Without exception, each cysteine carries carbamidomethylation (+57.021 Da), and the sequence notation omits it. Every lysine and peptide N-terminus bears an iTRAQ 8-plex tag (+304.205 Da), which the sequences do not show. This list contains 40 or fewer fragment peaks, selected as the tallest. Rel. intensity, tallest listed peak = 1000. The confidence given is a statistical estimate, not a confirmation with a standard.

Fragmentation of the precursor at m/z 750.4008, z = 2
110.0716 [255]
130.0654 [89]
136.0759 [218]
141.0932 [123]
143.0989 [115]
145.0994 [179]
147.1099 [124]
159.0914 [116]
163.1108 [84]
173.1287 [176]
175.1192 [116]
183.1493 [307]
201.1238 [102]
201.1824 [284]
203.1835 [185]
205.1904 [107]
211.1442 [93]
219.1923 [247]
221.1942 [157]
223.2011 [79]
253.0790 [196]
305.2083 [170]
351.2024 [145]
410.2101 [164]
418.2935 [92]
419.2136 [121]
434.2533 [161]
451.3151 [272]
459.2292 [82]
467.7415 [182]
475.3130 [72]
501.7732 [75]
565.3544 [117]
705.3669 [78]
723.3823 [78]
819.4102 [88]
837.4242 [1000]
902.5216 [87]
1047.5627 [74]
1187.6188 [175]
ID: ETSTNPIASIY, 75%
Ion assignments: 136.0759 -> imm. Y; 434.2533 -> b1; 705.3669 -> b4-H2O; 723.3823 -> b4; 819.4102 -> b5-H2O; 837.4242 -> b5; 1047.5627 -> b7; 1187.6188 -> b9-H2O

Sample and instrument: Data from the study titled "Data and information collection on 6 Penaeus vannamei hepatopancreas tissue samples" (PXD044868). The analysed material came from Penaeus vannamei. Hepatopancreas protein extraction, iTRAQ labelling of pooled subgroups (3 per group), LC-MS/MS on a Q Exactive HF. Experimental condition: material: hepatopancreas; treatment: white spot syndrome virus infection; time: 12 h post infection. Protease for the digest: trypsin. Mass spectrometer: Q Exactive HF.